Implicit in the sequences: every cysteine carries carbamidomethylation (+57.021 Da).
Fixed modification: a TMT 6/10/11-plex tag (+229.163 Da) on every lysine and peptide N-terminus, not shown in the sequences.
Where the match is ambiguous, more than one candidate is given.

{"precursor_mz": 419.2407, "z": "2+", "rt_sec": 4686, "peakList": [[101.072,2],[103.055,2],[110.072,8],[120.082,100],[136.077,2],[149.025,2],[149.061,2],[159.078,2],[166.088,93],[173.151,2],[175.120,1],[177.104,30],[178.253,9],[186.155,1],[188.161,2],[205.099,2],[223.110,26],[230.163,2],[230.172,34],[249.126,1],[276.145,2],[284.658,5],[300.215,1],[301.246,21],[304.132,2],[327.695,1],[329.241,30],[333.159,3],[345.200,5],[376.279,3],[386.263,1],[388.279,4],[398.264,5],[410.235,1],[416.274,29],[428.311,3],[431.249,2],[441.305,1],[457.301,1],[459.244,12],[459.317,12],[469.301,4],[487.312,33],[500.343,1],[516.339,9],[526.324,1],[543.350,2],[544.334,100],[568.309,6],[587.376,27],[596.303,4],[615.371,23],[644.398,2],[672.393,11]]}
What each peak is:
166.088 → y(1) +F
223.110 → y(2) +G
329.241 → b(1) +V
416.274 → b(2) +S
487.312 → b(3) +A
544.334 → b(4) +G
615.371 → b(5) +A
672.393 → b(6) +G
205.099 → y(2)-H2O
333.159 → y(4)-H2O
398.264 → b(2)-H2O
469.301 → b(3)-H2O
526.324 → b(4)-H2O
301.246 → a(1)
388.279 → a(2)
459.317 → a(3)
516.339 → a(4)
587.376 → a(5)
644.398 → a(6)
410.235 → prec-H2O^2
159.078 → int(SA)
120.082 → Imm-F
230.172 → cleaved tag
Leading candidate: VSAGAGF (confidence 98%)
Theoretical neutral mass: 836.4595 Da | Bonds covered: 6 of 6 | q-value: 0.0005 | Neutral mass: 836.467 Da | Termini: one end was not made by the enzyme | Residues the ladder does not order: none

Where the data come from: organism=Desulfitobacterium hafniense DCB-2. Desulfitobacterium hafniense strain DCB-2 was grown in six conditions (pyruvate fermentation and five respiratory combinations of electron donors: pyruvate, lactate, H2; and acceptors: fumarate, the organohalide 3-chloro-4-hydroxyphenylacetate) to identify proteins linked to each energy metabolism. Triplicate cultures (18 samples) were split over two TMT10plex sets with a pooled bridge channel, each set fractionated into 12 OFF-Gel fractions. Sample conditions: strain: DCB-2; material: cells; extract: OFF-Gel peptide fraction; fraction: 04. Cleaved with trypsin. Tandem mass spectra were obtained on Orbitrap Fusion Lumos by means of HCD fragmentation.